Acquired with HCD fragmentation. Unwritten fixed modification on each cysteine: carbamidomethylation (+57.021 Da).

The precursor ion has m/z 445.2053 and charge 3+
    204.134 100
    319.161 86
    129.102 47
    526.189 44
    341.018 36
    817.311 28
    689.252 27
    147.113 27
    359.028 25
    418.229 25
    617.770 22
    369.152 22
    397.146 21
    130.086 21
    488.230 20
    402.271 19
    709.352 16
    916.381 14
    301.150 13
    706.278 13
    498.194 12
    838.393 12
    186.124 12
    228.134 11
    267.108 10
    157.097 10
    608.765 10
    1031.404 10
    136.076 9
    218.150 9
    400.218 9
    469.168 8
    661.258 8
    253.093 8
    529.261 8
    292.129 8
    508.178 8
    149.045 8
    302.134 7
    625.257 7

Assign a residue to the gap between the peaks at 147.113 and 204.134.
Observed 57.021, residue mass 57.021, matched to glycine (G).

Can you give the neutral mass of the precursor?
Computed: 1332.594 Da. Method: (m/z − 1.00728) × 3.

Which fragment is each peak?
147.11 [y1 +K], 204.13 [y2 +G], 319.16 [y3 +N[Deamidated]], 418.23 [y4 +V], 709.35 [y6 +YQ], 838.39 [y7 +E], 488.23 [y8++ +H], 617.77 [y11++ +GSD], 157.10 [b2 +VG], 625.26 [b6], 916.38 [b8 +YQ], 130.09 [y1-NH3], 186.12 [y2-H2O], 301.15 [y3-H2O], 302.13 [y3-NH3], 400.22 [y4-H2O], 529.26 [y5-NH3], 608.77 [y11-H2O++], 129.10 [a2], 228.13 [internal-QV], 253.09 [internal-DH], 267.11 [internal-HE], 292.13 [internal-YQ], 397.15 [internal-GSDH], 469.17 [internal-SDHE], 136.08 [Imm-Y]

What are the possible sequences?
#1 VGSDHEYQVN[Deamidated]GK | 99%

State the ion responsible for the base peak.
At m/z 204.134 the ion is y2, which denotes the last 2 residues (GK), charge 1+.

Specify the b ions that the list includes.
b2, b6 and b8.

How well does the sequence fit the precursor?
The calculated value is m/z 445.2055, and the resulting error is -0.4 ppm.

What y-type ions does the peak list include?
y1, y2, y3, y4, y6, y7, y8 and y11.